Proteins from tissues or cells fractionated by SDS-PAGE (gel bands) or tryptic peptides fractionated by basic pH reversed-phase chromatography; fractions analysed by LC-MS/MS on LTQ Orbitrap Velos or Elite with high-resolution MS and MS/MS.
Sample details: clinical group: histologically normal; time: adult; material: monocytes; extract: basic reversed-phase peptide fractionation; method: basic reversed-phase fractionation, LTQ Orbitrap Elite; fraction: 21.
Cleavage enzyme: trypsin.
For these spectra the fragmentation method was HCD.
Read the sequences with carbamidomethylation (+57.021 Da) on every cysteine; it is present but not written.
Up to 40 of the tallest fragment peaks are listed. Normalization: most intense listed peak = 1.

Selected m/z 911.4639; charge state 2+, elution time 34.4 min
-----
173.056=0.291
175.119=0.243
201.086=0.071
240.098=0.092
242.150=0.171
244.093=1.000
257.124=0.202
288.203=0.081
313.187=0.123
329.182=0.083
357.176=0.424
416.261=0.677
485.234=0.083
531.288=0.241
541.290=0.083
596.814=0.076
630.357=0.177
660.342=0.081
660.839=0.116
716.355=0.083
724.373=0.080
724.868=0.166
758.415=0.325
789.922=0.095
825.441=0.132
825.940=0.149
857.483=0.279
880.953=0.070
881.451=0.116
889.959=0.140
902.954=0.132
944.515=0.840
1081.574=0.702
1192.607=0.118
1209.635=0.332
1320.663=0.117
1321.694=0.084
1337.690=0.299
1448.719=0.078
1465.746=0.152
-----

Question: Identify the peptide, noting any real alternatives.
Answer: [Carbamyl]-EALQQQHSVQVDQLR
Match confidence: 99%

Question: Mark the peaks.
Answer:
  173.056 b1+
  175.119 y1+
  242.150 int LQ
  244.093 b2+
  257.124 int QQ
  288.203 y2+
  313.187 int ALQ
  329.182 a3+
  357.176 b3+
  416.261 y3+
  485.234 b4+
  531.288 y4+
  541.290 y9++
  630.357 y5+
  660.342 y11-H2O++
  660.839 y11-NH3++
  724.373 y12-H2O++
  724.868 y12-NH3++
  758.415 y6+
  789.922 y13++
  825.441 y14++
  825.940 y14++ iso1
  857.483 y7+
  902.954 p-NH3++
  944.515 y8+
  1081.574 y9+
  1192.607 y10-NH3+
  1209.635 y10+
  1320.663 y11-NH3+
  1337.690 y11+
  1448.719 y12-NH3+
  1465.746 y12+

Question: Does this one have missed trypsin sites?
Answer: Count: 0.

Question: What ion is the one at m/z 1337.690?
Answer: m/z 1337.690 = y11+; the last 11 residues (QQHSVQVDQLR), charge 1+.

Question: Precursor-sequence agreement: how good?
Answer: The calculated m/z is 911.4637, so the error is +0.2 ppm.

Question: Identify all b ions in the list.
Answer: b1, b2, b3 and b4.